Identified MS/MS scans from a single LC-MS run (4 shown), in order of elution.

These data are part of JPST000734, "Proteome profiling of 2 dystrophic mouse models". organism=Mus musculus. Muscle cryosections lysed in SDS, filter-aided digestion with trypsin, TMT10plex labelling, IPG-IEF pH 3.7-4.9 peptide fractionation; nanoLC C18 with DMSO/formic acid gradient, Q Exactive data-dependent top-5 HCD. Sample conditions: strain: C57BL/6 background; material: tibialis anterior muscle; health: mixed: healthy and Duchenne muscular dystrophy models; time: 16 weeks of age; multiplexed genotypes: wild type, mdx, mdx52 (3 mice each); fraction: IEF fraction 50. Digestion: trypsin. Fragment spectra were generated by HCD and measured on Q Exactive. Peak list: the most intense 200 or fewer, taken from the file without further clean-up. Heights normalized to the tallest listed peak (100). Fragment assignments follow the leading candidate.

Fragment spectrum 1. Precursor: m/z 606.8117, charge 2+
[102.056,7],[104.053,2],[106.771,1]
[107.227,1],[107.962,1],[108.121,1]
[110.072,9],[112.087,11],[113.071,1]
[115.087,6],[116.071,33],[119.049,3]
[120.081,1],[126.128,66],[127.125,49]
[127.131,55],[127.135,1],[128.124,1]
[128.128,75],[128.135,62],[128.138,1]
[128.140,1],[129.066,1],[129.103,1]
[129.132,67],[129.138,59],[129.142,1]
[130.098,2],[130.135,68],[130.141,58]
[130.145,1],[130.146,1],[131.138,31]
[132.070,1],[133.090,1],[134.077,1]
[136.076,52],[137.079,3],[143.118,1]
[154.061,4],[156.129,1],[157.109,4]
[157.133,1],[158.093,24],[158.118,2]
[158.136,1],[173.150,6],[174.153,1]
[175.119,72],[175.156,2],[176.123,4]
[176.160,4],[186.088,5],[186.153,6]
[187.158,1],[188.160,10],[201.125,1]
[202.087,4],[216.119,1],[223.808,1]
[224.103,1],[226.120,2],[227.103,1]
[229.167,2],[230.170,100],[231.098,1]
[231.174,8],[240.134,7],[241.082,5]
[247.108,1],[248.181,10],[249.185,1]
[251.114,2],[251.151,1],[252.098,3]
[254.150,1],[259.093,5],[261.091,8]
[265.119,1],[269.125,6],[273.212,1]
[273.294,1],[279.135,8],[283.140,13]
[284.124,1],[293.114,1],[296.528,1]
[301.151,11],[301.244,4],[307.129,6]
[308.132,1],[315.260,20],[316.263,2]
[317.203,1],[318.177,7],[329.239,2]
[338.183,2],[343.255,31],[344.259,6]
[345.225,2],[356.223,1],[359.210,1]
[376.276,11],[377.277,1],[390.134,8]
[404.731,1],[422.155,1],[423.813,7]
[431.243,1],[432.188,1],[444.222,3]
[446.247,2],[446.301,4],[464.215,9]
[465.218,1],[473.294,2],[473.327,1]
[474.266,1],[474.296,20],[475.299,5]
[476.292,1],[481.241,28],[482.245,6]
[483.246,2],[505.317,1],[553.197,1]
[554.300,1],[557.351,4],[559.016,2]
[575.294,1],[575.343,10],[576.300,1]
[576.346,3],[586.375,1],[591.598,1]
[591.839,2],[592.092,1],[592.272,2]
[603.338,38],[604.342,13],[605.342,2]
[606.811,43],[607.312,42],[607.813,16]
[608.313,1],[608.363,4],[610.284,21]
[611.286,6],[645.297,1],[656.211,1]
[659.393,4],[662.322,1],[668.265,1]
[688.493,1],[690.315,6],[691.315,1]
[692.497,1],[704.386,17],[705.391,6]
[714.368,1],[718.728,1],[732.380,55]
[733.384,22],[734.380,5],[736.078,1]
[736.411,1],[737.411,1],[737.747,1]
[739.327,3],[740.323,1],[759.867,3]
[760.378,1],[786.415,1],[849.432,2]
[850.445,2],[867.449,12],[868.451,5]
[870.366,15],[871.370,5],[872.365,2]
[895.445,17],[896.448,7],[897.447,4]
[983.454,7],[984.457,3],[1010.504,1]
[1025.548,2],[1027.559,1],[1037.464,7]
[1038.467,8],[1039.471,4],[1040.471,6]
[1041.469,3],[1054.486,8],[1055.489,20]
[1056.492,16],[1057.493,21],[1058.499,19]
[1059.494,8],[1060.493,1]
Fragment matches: {"175.119": "y1 +R", "318.177": "y2 +E(+14.02)", "481.241": "y3 +Y", "610.284": "y4 +E", "739.327": "y5 +E", "870.366": "y6 +M", "343.255": "b1 +(+229.16)-L", "474.296": "b2 +M", "603.338": "b3 +E", "732.380": "b4 +E", "895.445": "b5 +Y", "157.109": "y1-H2O", "158.093": "y1-NH3", "301.151": "y2-NH3", "464.215": "y3-NH3", "592.272": "y4-H2O", "714.368": "b4-H2O", "315.260": "a1", "446.301": "a2", "575.343": "a3", "704.386": "a4", "867.449": "a5", "606.811": "prec²⁺", "231.098": "int EE-CO", "241.082": "int EE-H2O", "259.093": "int EE", "261.091": "int ME", "265.119": "int EY-CO", "279.135": "int YE(+14.02)-CO", "293.114": "int EY", "307.129": "int YE(+14.02)", "390.134": "int MEE", "422.155": "int EEY", "553.197": "int MEEY", "102.056": "immonium E", "104.053": "immonium M", "112.087": "immonium R-NH3", "136.076": "immonium Y", "230.170": "tag ion", "126.128": "reporter ion", "127.125": "reporter ion", "127.131": "reporter ion", "127.135": "reporter ion", "128.124": "reporter ion", "128.128": "reporter ion", "128.135": "reporter ion", "128.138": "reporter ion", "128.140": "reporter ion", "129.132": "reporter ion", "129.138": "reporter ion", "129.142": "reporter ion", "130.135": "reporter ion", "130.141": "reporter ion", "130.145": "reporter ion", "130.146": "reporter ion", "131.138": "reporter ion", "137.079": "immonium Y iso1", "176.123": "y1 iso1", "231.174": "tag ion iso1", "308.132": "int YE(+14.02) iso1", "316.263": "a1 iso1", "344.259": "b1 iso1", "465.218": "y3-NH3 iso1", "475.299": "b2 iso1", "482.245": "y3 iso1", "483.246": "y3 iso2", "576.346": "a3 iso1", "604.342": "b3 iso1", "605.342": "b3 iso2", "607.312": "prec²⁺ iso1", "607.813": "prec²⁺ iso2", "608.313": "prec²⁺ iso3", "611.286": "y4 iso1", "705.391": "a4 iso1", "733.384": "b4 iso1", "868.451": "a5 iso1", "871.370": "y6 iso1", "872.365": "y6 iso2", "896.448": "b5 iso1", "897.447": "b5 iso2"}
Likeliest peptide: (+229.16)-LMEEYE(+14.02)R
How sure: fairly confident
Formula: C50[13C]4H86N11[15N]O17S; Backbone bonds with an ion: 6 of 6; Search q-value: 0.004; Precursor neutral mass: 1211.609 Da; Residues whose order the peaks leave open: none

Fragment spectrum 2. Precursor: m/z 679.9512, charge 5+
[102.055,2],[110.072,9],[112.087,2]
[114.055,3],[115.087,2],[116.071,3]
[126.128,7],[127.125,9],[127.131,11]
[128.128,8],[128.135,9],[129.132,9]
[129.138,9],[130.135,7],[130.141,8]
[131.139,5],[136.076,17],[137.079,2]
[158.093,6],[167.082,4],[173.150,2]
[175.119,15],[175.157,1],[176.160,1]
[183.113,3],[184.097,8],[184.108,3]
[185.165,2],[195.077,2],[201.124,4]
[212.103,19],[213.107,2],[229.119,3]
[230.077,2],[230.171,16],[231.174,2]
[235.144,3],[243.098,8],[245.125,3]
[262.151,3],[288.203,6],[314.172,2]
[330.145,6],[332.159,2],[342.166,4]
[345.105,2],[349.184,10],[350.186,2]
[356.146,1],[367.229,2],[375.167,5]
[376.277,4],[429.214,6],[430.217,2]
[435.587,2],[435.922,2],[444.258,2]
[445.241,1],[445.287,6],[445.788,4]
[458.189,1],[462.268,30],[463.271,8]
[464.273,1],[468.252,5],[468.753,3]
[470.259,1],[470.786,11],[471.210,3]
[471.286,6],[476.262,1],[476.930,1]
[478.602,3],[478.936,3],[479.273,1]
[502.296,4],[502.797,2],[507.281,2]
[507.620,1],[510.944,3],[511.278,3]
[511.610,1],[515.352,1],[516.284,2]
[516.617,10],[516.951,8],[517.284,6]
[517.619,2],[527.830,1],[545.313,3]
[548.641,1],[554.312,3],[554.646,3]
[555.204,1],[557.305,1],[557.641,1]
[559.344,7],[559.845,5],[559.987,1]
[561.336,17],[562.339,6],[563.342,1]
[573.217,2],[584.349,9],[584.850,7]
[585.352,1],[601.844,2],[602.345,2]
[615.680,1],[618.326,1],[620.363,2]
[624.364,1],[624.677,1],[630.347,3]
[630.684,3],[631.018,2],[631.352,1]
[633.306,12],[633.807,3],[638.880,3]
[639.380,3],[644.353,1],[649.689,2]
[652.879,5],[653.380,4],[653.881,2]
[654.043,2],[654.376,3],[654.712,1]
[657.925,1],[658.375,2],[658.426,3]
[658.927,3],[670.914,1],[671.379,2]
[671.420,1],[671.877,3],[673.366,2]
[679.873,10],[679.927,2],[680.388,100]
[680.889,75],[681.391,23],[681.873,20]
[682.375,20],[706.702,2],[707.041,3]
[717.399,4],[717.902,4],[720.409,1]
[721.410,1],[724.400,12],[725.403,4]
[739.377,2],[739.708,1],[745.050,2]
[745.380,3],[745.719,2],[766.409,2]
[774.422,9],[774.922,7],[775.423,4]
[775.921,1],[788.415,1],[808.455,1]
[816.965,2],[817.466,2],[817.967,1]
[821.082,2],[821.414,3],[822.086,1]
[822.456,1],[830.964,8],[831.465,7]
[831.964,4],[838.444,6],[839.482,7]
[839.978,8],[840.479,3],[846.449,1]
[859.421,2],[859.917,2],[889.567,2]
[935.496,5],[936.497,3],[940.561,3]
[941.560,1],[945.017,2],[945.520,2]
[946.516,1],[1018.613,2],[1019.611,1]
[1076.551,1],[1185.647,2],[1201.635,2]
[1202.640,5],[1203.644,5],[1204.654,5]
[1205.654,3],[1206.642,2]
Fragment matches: {"175.119": "y1 +R", "262.151": "y2 +S", "349.184": "y3 +S", "462.268": "y4 +L", "561.336": "y5 +V", "724.400": "y6 +Y", "838.444": "y7 +N", "935.496": "y8 +P", "468.252": "y8²⁺", "367.229": "b1 +(+229.16)-H", "940.561": "b4 +K(+229.16)TD", "470.786": "b4²⁺", "584.349": "b6²⁺ +LN", "652.879": "b7²⁺ +H", "435.587": "b7³⁺", "717.399": "b8²⁺ +E", "478.602": "b8³⁺", "774.422": "b9²⁺ +N", "516.617": "b9³⁺", "830.964": "b10²⁺ +L", "554.312": "b10³⁺", "945.017": "b11²⁺ +K(+100.02)", "630.347": "b11³⁺", "706.702": "b14³⁺ +GGD", "745.050": "b15³⁺ +D", "821.082": "b17³⁺ +LD", "158.093": "y1-NH3", "245.125": "y2-NH3", "332.159": "y3-NH3", "444.258": "y4-H2O", "445.241": "y4-NH3", "822.456": "b10-NH3²⁺", "183.113": "int LS-H2O", "184.108": "int PN-CO", "201.124": "int LS", "212.103": "int PN", "229.119": "int DL", "230.077": "int GGD", "345.105": "int GGDD", "375.167": "int PNY", "458.189": "int K(+100.02)GGD", "102.055": "immonium E", "110.072": "immonium H", "112.087": "immonium R-NH3", "136.076": "immonium Y", "230.171": "tag ion", "126.128": "reporter ion", "127.125": "reporter ion", "127.131": "reporter ion", "128.128": "reporter ion", "128.135": "reporter ion", "129.132": "reporter ion", "129.138": "reporter ion", "130.135": "reporter ion", "130.141": "reporter ion", "131.139": "reporter ion", "137.079": "immonium Y iso1", "213.107": "int PN iso1", "231.174": "tag ion iso1", "350.186": "y3 iso1", "435.922": "b7³⁺ iso1", "463.271": "y4 iso1", "464.273": "y4 iso2", "468.753": "y8²⁺ iso1", "471.286": "b4²⁺ iso1", "478.936": "b8³⁺ iso1", "479.273": "b8³⁺ iso2", "516.951": "b9³⁺ iso1", "517.284": "b9³⁺ iso2", "517.619": "b9³⁺ iso3", "554.646": "b10³⁺ iso1", "562.339": "y5 iso1", "563.342": "y5 iso2", "584.850": "b6²⁺ iso1", "585.352": "b6²⁺ iso2", "630.684": "b11³⁺ iso1", "631.018": "b11³⁺ iso2", "631.352": "b11³⁺ iso3", "653.380": "b7²⁺ iso1", "653.881": "b7²⁺ iso2", "707.041": "b14³⁺ iso1", "717.902": "b8²⁺ iso1", "725.403": "y6 iso1", "745.380": "b15³⁺ iso1", "745.719": "b15³⁺ iso2", "774.922": "b9²⁺ iso1", "775.423": "b9²⁺ iso2", "775.921": "b9²⁺ iso3", "821.414": "b17³⁺ iso1", "831.465": "b10²⁺ iso1", "831.964": "b10²⁺ iso2", "936.497": "y8 iso1", "941.560": "b4 iso1", "945.520": "b11²⁺ iso1"}
Likeliest peptide: (+229.16)-HK(+229.16)TDLNHENLK(+100.02)GGDDLDPNYVLSSR
How sure: fairly confident
Formula: C140[13C]8H233N39[15N]2O50; Backbone bonds with an ion: 18 of 24; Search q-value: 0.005; Precursor neutral mass: 3394.720 Da; Residues whose order the peaks leave open: K2-D4, L5-N6, G12-D14, L16-D17

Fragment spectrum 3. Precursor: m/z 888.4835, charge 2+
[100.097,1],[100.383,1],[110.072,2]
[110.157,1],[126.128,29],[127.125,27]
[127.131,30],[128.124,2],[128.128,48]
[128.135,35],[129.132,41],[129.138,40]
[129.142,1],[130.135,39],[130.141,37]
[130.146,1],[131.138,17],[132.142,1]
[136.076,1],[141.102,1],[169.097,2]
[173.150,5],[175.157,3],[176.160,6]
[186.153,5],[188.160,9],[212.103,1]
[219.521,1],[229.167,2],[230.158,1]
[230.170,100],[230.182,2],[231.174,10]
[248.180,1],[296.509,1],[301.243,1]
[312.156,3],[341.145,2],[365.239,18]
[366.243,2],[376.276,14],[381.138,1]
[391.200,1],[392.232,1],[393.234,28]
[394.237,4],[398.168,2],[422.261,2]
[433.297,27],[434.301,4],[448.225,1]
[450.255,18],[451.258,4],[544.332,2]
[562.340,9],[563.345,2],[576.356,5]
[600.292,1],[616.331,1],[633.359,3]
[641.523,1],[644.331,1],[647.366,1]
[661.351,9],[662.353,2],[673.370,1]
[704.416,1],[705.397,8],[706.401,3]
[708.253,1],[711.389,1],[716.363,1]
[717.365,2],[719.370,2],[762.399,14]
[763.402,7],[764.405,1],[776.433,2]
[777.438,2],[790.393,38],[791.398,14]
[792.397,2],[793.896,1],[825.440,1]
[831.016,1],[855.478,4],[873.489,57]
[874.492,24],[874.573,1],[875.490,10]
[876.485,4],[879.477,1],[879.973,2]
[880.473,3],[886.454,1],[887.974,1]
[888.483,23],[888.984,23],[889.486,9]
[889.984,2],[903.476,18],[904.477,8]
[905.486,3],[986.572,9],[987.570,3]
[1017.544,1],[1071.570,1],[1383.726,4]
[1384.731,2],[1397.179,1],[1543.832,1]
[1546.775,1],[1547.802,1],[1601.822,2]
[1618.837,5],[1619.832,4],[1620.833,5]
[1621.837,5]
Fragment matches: {"376.276": "y1 +K(+229.16)", "433.297": "y2 +G", "562.340": "y3 +E", "705.397": "y4 +E(+14.02)", "776.433": "y5 +A", "873.489": "y6 +P", "986.572": "y7 +L", "1383.726": "y11", "393.234": "b1 +(+229.16)-Y", "450.255": "b2 +G", "661.351": "b4 +PN", "790.393": "b5 +E", "903.476": "b6 +L", "1071.570": "b8 +PA", "544.332": "y3-H2O", "855.478": "y6-H2O", "644.331": "b4-NH3", "886.454": "b6-NH3", "365.239": "a1", "422.261": "a2", "633.359": "a4", "762.399": "a5", "879.477": "prec-H2O²⁺", "879.973": "prec-NH3²⁺", "888.483": "prec²⁺", "141.102": "int PA-CO", "169.097": "int PA", "212.103": "int PN", "312.156": "int PAE(+14.02)", "341.145": "int PNE", "398.168": "int GPNE", "136.076": "immonium Y", "230.170": "tag ion", "126.128": "reporter ion", "127.125": "reporter ion", "127.131": "reporter ion", "128.124": "reporter ion", "128.128": "reporter ion", "128.135": "reporter ion", "129.132": "reporter ion", "129.138": "reporter ion", "129.142": "reporter ion", "130.135": "reporter ion", "130.141": "reporter ion", "130.146": "reporter ion", "131.138": "reporter ion", "132.142": "reporter ion iso1", "231.174": "tag ion iso1", "366.243": "a1 iso1", "394.237": "b1 iso1", "434.301": "y2 iso1", "451.258": "b2 iso1", "563.345": "y3 iso1", "662.353": "b4 iso1", "706.401": "y4 iso1", "763.402": "a5 iso1", "764.405": "a5 iso2", "777.438": "y5 iso1", "791.398": "b5 iso1", "792.397": "b5 iso2", "874.492": "y6 iso1", "875.490": "y6 iso2", "880.473": "prec-NH3²⁺ iso1", "888.984": "prec²⁺ iso1", "889.486": "prec²⁺ iso2", "889.984": "prec²⁺ iso3", "904.477": "b6 iso1", "905.486": "b6 iso2", "987.570": "y7 iso1", "1384.731": "y11 iso1"}
Likeliest peptide: (+229.16)-YGPNELPAE(+14.02)EGK(+229.16)
How sure: fairly confident
Formula: C74[13C]8H128N16[15N]2O25; Backbone bonds with an ion: 10 of 11; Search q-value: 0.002; Precursor neutral mass: 1774.952 Da; Residues whose order the peaks leave open: P3-N4

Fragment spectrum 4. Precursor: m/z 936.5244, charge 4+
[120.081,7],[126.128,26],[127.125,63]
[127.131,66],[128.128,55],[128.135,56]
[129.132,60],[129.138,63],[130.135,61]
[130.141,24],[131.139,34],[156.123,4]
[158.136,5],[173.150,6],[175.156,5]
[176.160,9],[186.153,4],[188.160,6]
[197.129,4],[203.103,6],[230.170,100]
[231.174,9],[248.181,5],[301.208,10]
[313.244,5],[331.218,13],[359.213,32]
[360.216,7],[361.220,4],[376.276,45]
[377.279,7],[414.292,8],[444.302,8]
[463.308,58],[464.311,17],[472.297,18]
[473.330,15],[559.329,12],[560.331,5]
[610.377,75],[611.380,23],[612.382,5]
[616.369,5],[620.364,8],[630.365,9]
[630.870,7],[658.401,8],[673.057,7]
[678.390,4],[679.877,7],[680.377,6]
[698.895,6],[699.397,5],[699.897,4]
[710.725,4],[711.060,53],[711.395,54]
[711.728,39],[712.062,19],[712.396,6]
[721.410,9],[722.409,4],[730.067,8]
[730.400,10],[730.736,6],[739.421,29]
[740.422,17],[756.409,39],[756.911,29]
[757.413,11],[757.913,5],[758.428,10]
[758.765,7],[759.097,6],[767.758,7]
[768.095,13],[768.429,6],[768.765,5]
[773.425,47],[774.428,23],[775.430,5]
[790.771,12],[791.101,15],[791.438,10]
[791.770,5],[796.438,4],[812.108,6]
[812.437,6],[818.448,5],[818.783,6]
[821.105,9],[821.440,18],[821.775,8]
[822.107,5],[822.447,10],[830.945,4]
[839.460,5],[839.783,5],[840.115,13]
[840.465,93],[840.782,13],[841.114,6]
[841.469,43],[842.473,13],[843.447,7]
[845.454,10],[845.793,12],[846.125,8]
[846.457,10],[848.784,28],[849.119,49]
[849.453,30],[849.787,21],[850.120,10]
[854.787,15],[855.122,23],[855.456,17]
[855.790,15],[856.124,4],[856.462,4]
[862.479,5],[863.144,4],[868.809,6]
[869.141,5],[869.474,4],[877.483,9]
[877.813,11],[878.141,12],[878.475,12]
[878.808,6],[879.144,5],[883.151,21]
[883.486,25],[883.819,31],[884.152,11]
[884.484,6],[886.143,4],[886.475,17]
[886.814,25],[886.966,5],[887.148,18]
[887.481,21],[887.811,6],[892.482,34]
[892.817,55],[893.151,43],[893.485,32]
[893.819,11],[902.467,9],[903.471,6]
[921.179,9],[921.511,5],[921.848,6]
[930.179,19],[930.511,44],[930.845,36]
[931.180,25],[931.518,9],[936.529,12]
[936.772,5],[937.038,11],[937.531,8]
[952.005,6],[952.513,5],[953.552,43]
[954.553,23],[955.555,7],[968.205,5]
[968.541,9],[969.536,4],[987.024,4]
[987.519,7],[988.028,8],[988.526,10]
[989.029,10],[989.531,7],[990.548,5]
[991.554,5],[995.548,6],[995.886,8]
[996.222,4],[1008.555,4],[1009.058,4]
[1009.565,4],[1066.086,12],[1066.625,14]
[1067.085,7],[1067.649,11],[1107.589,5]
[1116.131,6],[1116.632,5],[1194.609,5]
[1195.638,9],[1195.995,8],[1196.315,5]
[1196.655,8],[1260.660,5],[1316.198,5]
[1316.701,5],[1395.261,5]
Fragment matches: {"376.276": "y1 +K(+229.16)", "463.308": "y2 +S", "610.377": "y3 +F", "739.421": "y4 +E", "840.465": "y5 +T", "953.552": "y6 +I", "1066.625": "y7 +L", "796.438": "y21⁴⁺", "359.213": "b1 +(+229.16)-E", "472.297": "b2 +I", "559.329": "b3 +S", "658.401": "b4 +V", "773.425": "b5 +D", "902.467": "b6 +E", "630.365": "b7²⁺ +K(+229.16)", "698.895": "b8²⁺ +H", "756.409": "b9²⁺ +D", "1066.086": "b12²⁺ +FK(+229.16)D", "711.060": "b12³⁺", "730.067": "b13³⁺ +G", "767.758": "b14³⁺ +I", "821.105": "b15³⁺ +C(+57.02)", "854.787": "b16³⁺ +T", "892.482": "b17³⁺ +L", "930.179": "b18³⁺ +L", "721.410": "y4-H2O", "331.218": "a1", "444.302": "a2", "620.364": "int DFK(+229.16)", "120.081": "immonium F", "230.170": "tag ion", "126.128": "reporter ion", "127.125": "reporter ion", "127.131": "reporter ion", "128.128": "reporter ion", "128.135": "reporter ion", "129.132": "reporter ion", "129.138": "reporter ion", "130.135": "reporter ion", "130.141": "reporter ion", "131.139": "reporter ion", "231.174": "tag ion iso1", "360.216": "b1 iso1", "377.279": "y1 iso1", "464.311": "y2 iso1", "560.331": "b3 iso1", "611.380": "y3 iso1", "612.382": "y3 iso2", "630.870": "b7²⁺ iso1", "699.397": "b8²⁺ iso1", "699.897": "b8²⁺ iso2", "711.395": "b12³⁺ iso1", "711.728": "b12³⁺ iso2", "712.062": "b12³⁺ iso3", "722.409": "y4-H2O iso1", "730.400": "b13³⁺ iso1", "730.736": "b13³⁺ iso2", "740.422": "y4 iso1", "756.911": "b9²⁺ iso1", "757.413": "b9²⁺ iso2", "757.913": "b9²⁺ iso3", "768.095": "b14³⁺ iso1", "768.429": "b14³⁺ iso2", "768.765": "b14³⁺ iso3", "774.428": "b5 iso1", "775.430": "b5 iso2", "821.440": "b15³⁺ iso1", "821.775": "b15³⁺ iso2", "822.107": "b15³⁺ iso3", "841.469": "y5 iso1", "842.473": "y5 iso2", "855.122": "b16³⁺ iso1", "855.456": "b16³⁺ iso2", "855.790": "b16³⁺ iso3", "892.817": "b17³⁺ iso1", "893.151": "b17³⁺ iso2", "893.485": "b17³⁺ iso3", "903.471": "b6 iso1", "930.511": "b18³⁺ iso1", "930.845": "b18³⁺ iso2", "931.180": "b18³⁺ iso3", "954.553": "y6 iso1", "955.555": "y6 iso2"}
Likeliest peptide: (+229.16)-EISVDEK(+229.16)HDFK(+229.16)DGIC(+57.02)TLLITEFSK(+229.16) picked at isotope +2
How sure: confident
Formula: C157[13C]16H278N34[15N]4O50S; Backbone bonds with an ion: 21 of 23; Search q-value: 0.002; Precursor neutral mass: 3742.068 Da (M+2 peak); Residues whose order the peaks leave open: F10-D12